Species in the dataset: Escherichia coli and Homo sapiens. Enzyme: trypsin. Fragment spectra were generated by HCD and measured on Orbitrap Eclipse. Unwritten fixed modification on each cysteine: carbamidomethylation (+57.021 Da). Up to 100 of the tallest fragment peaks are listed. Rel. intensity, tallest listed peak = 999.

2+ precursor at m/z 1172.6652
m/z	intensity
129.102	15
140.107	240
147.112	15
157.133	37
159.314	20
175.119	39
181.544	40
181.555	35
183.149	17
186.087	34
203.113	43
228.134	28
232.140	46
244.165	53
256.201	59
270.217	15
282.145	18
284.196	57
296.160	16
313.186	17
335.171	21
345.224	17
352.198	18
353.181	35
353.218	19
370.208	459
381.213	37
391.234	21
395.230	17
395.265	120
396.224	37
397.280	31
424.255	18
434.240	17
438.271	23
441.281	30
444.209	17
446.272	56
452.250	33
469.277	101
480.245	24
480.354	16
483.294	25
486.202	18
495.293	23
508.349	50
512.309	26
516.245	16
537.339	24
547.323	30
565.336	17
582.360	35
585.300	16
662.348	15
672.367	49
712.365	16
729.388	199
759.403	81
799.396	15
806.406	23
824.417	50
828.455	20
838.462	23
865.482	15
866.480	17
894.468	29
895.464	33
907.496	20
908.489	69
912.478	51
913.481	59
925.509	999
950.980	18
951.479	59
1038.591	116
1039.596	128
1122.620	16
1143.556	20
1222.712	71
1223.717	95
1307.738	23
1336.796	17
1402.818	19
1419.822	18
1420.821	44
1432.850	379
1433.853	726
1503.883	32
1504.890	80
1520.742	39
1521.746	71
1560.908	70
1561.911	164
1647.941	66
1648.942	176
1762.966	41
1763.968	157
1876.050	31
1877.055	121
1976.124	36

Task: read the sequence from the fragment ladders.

The precursor at m/z 1172.6652 with charge 2+ has a neutral mass of 2343.316 Da.

Stepping through the y ions from the C-terminus, beginning from water plus a proton (19.018):
y1 175.119: +156.101 = R
y2 232.140: +57.021 = G
y3 345.224: +113.084 = L/I
y4 446.272: +101.048 = T
y6 672.367: +226.095 = maybe E + P; order not shown
y7 729.388: +57.021 = G
y8 828.455: +99.067 = V
y9 925.509: +97.054 = P
y10 1038.591: +113.082 = L/I
y? 1222.712: +184.121 = maybe A + L/I; order not shown
y? 1432.850: +210.138 = maybe L/I + P; order not shown
y? 1503.883: +71.033 = A
y? 1560.908: +57.025 = G
y? 1647.941: +87.033 = S
y? 1762.966: +115.025 = D
y? 1876.050: +113.084 = L/I
From the last y ion up to MH+: 468.27 = a gap, not read here

The b ladder begins at 1.007 (a proton) and is read from the N-terminus:
b2 186.087: +185.080 = maybe A + N, or G + Q; order not shown
b? 370.208: +184.121 = maybe A + L/I; order not shown
b? 469.277: +99.069 = V
b? 582.360: +113.083 = L/I
b? 912.478: +330.118 = a gap, not read here
b? 1122.620: +210.142 = maybe L/I + P; order not shown
b? 1419.822: +297.202 = a gap, not read here

Reading, N- to C-terminus: [gap 185.080][gap 184.121]VLDSGA[gap 210.142][gap 184.121]LPVG[gap 226.095]TLGR (unresolved stretches are given as masses). L stands for leucine or isoleucine, which have the same mass.

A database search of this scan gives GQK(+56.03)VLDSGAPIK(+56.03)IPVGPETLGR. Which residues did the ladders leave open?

GQ accounts for the 185.080 gap (calc. 185.080).
K(+56.03) accounts for the 184.121 gap (calc. 184.121).
PI accounts for the 210.142 gap (calc. 210.137).
K(+56.03) accounts for the 184.121 gap (calc. 184.121).
PE accounts for the 226.095 gap (calc. 226.095).
Total: 2343.316 Da calculated, 2343.316 Da from the precursor.

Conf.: 0.90
Fragment annotation:
175.119: y1+
232.140: y2+
345.224: y3+
446.272: y4+
672.367: y6+
729.388: y7+
828.455: y8+
925.509: y9+
1038.591: y10+
1222.712: y11+
1432.850: y13+
1503.883: y14+
1560.908: y15+
1647.941: y16+
1762.966: y17+
1876.050: y18+
186.087: b2+
370.208: b3+
469.277: b4+
582.360: b5+
912.478: b9+
1122.620: b11+
1419.822: b13+
712.365: y7-NH3+
907.496: y9-H2O+
908.489: y9-NH3+
352.198: b3-H2O+
353.181: b3-NH3+
452.250: b4-NH3+
565.336: b5-NH3+
824.417: b8-NH3+
894.468: b9-H2O+
441.281: a4+
256.201: int(K(+56.03)V-CO)
284.196: int(K(+56.03)V)
313.186: int(QK(+56.03))
395.265: int(PIK(+56.03))
397.280: int(K(+56.03)VL)
480.245: int(PVGPE)
508.349: int(PIK(+56.03)I)
512.309: int(K(+56.03)VLD)
895.464: b9-H2O+ M+1
913.481: b9+ M+1
1039.596: y10+ M+1
1223.717: y11+ M+1